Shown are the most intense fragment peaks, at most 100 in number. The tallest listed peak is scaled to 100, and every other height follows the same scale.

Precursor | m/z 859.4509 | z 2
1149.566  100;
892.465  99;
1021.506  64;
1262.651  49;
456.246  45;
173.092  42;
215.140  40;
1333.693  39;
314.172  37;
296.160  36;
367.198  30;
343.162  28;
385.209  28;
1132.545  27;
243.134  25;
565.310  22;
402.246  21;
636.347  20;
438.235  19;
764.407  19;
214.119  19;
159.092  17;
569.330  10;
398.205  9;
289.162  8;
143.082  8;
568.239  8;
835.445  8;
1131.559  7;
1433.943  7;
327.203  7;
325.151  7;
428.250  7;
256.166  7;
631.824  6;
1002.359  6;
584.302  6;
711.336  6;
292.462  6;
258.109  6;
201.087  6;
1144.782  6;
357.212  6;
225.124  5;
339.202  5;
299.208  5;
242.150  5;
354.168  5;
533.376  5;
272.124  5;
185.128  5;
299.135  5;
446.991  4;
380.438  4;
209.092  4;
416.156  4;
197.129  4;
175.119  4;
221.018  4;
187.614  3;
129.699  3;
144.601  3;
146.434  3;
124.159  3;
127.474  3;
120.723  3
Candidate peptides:
- EIAAAIQEGAQAYLNR	secure
Elemental formula: C74H120N22O25
Theoretical neutral mass: 1716.8795 Da
Explained intensity: 79%
Bonds covered: 14 of 15
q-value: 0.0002
Source protein: K(+)-insensitive pyrophosphate-energized proton pump (hppA, A0A2K8U2T9)
Order taken from the database: E1-I2
Fragment ions:
175.119 y1
289.162 y2
402.246 y3
565.310 y4
636.347 y5
764.407 y6
835.445 y7
892.465 y8
1021.506 y9
1149.566 y10
1262.651 y11
631.824 y11++
1333.693 y12
243.134 b2
314.172 b3
385.209 b4
456.246 b5
569.330 b6
1131.559 y10-H2O
1132.545 y10-NH3
225.124 b2-H2O
296.160 b3-H2O
367.198 b4-H2O
438.235 b5-H2O
215.140 a2
357.212 a4
428.250 a5
143.082 internal AA
185.128 internal IA
214.119 internal AAA
242.150 internal IQ
256.166 internal IAA
258.109 internal QE
327.203 internal IAAA

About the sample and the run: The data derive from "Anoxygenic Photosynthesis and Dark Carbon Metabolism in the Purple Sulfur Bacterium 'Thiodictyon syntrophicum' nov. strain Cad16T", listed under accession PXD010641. The sample was taken from Candidatus Thiodictyon syntrophicum str. Cad16. Enzymatic digestion was performed using trypsin. Which instrument and fragmentation? Q Exactive and HCD.